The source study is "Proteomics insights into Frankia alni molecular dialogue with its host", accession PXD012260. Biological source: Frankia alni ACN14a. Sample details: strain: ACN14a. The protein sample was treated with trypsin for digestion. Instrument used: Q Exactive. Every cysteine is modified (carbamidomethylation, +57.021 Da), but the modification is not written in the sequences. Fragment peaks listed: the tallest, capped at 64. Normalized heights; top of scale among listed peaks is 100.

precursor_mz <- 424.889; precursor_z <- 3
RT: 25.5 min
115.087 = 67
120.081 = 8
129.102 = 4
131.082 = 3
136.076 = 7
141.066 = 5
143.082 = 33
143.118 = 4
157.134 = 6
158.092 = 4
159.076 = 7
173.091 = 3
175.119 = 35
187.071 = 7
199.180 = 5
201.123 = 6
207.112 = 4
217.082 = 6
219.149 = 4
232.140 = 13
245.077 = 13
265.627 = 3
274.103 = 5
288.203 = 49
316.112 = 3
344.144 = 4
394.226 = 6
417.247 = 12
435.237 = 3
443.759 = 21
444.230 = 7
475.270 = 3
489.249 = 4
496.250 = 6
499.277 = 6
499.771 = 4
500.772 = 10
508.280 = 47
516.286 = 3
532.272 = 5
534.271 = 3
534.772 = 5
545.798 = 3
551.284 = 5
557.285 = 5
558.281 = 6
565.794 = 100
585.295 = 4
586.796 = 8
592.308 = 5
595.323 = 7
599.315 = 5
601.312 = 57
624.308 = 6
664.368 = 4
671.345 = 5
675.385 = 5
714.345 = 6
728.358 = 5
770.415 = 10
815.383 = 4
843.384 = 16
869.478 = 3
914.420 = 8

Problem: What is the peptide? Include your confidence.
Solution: AADEVVRDEIR
Estimated confidence: 0.99

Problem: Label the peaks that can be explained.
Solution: y1 (175.119), y2 (288.203), y3 (417.247), y4 (532.272), y6 2+ (394.226), y7 2+ (443.759), y8 2+ (508.280), y9 2+ (565.794), y10 2+ (601.312), b2 (143.082), y1-NH3 (158.092), y5-NH3 (671.345), y6-NH3 (770.415), y7-NH3 (869.478), y8-H2O 2+ (499.277), y8-NH3 2+ (499.771), y9-NH3 2+ (557.285), y10-H2O 2+ (592.308), a2 (115.087), int(AD-CO) (159.076), int(AD) (187.071), int(DE-CO) (217.082), int(DE) (245.077), int(ADE) (316.112), int(DEV) (344.144)

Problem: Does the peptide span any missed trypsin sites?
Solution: Count: 1. Location: after R7.

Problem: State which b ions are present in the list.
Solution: b2.

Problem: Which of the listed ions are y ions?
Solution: y1, y2, y3, y4, y6, y7, y8, y9 and y10.

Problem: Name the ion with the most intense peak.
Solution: The peak at m/z 565.794 comes from y9 2+, that is, the last 9 residues (DEVVRDEIR), charge 2+.